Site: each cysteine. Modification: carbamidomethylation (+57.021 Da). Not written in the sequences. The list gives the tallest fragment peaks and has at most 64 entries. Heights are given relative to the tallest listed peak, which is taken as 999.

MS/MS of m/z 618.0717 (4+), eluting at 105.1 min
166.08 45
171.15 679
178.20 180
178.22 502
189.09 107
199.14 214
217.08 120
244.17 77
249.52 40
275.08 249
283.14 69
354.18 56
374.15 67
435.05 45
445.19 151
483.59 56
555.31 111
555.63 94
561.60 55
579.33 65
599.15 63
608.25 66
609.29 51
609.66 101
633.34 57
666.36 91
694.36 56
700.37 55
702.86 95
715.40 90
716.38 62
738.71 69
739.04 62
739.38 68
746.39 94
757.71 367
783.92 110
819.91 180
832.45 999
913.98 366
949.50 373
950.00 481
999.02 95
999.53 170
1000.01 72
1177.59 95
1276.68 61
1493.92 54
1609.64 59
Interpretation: VVGGCVAYPHSWPWQISLRTR - good
Chemical formula: C113H169N33O28S
Calculated monoisotopic mass: 2468.2536 Da
Precursor error: +1.7 ppm
Backbone bonds with an ion: 8 of 20
Source protein: Plasminogen (PLG, P12545)
Protein's organism: Macaca mulatta
Neutral mass: 2468.258 Da
Order taken from the database: G4-C5, S11-R21
Peaks accounted for: 715.40 is y11++; 783.92 is y12++; 832.45 is y13++; 555.31 is y13+++; 913.98 is y14++; 609.66 is y14+++; 949.50 is y15++; 633.34 is y15+++; 999.02 is y16++; 666.36 is y16+++; 738.71 is y18+++; 757.71 is y19+++; 199.14 is b2; 171.15 is a2; 275.08 is internal-GGC; 374.15 is internal-VGGC; 950.00 is y15++ isotope

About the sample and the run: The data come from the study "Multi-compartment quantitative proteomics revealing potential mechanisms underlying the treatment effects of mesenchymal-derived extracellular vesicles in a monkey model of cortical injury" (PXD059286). Biological source: Macaca mulatta. Sample conditions: material: depleted plasma; health: cortical injury of primary motor cortex; time: 14 days after injury (before second infusion). Digest: trypsin. Instrument: Orbitrap Fusion Lumos; fragmentation: HCD.